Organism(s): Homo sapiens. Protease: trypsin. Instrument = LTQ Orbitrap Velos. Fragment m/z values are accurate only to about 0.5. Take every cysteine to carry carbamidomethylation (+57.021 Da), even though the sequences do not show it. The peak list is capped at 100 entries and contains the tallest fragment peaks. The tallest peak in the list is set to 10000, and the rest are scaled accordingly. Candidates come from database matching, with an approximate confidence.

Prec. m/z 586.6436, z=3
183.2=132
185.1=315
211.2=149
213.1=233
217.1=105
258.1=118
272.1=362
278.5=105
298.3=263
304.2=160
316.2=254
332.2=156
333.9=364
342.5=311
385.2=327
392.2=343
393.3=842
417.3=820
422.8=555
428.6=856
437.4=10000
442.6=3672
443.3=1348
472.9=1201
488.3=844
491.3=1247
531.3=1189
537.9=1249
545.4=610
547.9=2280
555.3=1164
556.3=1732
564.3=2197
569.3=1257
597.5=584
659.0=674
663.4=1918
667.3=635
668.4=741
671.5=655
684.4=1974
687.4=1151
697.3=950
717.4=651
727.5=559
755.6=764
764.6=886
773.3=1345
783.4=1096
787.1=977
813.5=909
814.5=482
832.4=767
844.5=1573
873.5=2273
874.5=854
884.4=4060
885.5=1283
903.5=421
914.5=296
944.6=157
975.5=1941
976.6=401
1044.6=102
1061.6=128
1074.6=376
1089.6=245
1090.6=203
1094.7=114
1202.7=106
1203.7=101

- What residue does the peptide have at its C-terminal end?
  Residue: arginine (R).

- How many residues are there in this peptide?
  16 amino acid residues.

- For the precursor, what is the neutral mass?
  With 1.00728 as the proton mass, (m/z − 1.00728) × 3 = 1756.909 Da.

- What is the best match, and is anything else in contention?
    IVGDLAQFMVQNGLSR(+10.01) [very strong]

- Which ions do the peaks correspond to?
  185.1 = y1, 213.1 = b2, 272.1 = y2, 392.2 = y7^2, 422.8 = b8^2, 488.3 = b9^2, 531.3 = y9^2, 537.9 = b10^2, 556.3 = y5, 569.3 = b6, 659.0 = b12^2, 667.3 = y6-NH3, 684.4 = y6, 687.4 = y12^2 or b13^2, 697.3 = b7, 764.6 = y14-H2O^2, 773.3 = y14^2, 783.4 = y7, 844.5 = b8, 914.5 = y8, 975.5 = b9, 976.6 = b9 13C, 1061.6 = y9, 1074.6 = b10, 1202.7 = b11, 1203.7 = b11 13C

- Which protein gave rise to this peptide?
  Pyruvate carboxylase, mitochondrial (PC, P11498), residues 913 to 928.

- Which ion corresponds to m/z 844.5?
  The identity of the m/z 844.5 peak is b8: the first 8 residues (IVGDLAQF), charge 1+.

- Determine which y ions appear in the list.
  y1, y2, y5, y6, y7, y8, y9 and y14.